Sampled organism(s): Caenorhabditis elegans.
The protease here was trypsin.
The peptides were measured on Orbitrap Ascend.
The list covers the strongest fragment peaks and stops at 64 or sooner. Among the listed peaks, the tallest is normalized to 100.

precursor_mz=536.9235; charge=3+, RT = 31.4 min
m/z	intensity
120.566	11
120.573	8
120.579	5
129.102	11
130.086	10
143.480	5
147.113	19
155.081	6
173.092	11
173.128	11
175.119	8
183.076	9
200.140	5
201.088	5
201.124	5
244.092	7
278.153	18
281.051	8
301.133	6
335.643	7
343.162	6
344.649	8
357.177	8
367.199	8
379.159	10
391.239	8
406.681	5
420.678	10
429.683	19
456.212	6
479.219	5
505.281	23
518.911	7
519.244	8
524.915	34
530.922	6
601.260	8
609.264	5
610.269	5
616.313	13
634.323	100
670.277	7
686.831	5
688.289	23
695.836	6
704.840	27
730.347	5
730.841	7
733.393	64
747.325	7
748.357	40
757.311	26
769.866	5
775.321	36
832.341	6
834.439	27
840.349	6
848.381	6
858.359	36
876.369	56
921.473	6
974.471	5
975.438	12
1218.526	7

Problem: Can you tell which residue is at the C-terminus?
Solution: That is lysine (K).

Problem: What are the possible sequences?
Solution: [+42.0106]-ASERDSSTVENLMK, probable

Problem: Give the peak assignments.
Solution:
634.323	y5
733.393	y6
876.369	b8
748.357	y13²⁺
775.321	b7
858.359	b8-H2O
704.840	y12²⁺
834.439	y7
757.311	b7-H2O
688.289	b6
505.281	y4
429.683	b8-H2O²⁺
147.113	y1
278.153	y2
616.313	y5-H2O
975.438	b9
173.092	a2
173.128	internal TV-CO
129.102	y1-H2O
130.086	y1-NH3
379.159	b7-H2O²⁺
183.076	b2-H2O
391.239	y3
344.649	b6²⁺
357.177	internal ENL
601.260	b5
367.199	y6²⁺
1218.526	b11
670.277	b6-H2O
747.325	a7
244.092	internal EN
335.643	b6-H2O²⁺
695.836	y12-H2O²⁺
530.922	precursor-H2O³⁺
343.162	internal VEN
301.133	b5²⁺
921.473	y8
201.124	internal TV
201.088	b2
479.219	b9-H2O²⁺

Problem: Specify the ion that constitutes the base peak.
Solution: The signal at m/z 634.323 corresponds to y5, namely the last 5 residues (ENLMK), charge 1+.

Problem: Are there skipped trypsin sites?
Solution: 1, on the C-terminal side of R4.